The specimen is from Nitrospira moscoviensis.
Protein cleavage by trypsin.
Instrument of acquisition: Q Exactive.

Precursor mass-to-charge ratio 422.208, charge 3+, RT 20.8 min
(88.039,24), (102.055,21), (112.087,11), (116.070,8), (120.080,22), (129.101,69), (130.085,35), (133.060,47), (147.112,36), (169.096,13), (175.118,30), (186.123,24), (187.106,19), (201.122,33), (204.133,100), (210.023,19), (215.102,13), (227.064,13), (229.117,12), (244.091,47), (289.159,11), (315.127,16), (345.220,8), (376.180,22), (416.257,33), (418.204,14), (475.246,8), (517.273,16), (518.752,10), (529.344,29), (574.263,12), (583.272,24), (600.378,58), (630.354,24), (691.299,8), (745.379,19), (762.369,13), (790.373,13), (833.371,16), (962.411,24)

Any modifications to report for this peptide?
No, none to report.

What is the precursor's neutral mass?
1263.602 Da, from (m/z − 1.00728) × 3.

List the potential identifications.
VEEREFVGDGK
P(correct): 99%
Could also be: none

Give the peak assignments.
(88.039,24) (imm. D), (102.055,21) (imm. E), (112.087,11) (imm. R-NH3), (116.070,8) (n/a), (120.080,22) (imm. F), (129.101,69) (y1-H2O), (130.085,35) (y1-NH3), (133.060,47) (n/a), (147.112,36) (y1), (169.096,13) (n/a), (175.118,30) (n/a), (186.123,24) (y2-H2O), (187.106,19) (y2-NH3), (201.122,33) (a2), (204.133,100) (y2), (210.023,19) (n/a), (215.102,13) (n/a), (227.064,13) (n/a), (229.117,12) (b2), (244.091,47) (n/a), (289.159,11) (n/a), (315.127,16) (n/a), (345.220,8) (n/a), (376.180,22) (y4), (416.257,33) (n/a), (418.204,14) (n/a), (475.246,8) (y5), (517.273,16) (n/a), (518.752,10) (y9++), (529.344,29) (n/a), (574.263,12) (y10-H2O++), (583.272,24) (y10++), (600.378,58) (n/a), (630.354,24) (n/a), (691.299,8) (n/a), (745.379,19) (n/a), (762.369,13) (a6), (790.373,13) (b6), (833.371,16) (n/a), (962.411,24) (n/a)
Probable co-eluting peptide: VDLVENR, 2+, precursor 422.73. Ions: 175.118 = y1, 215.102 = b2, 289.159 = y2, 418.204 = y3, 517.273 = y4, 630.354 = y5, 745.379 = y6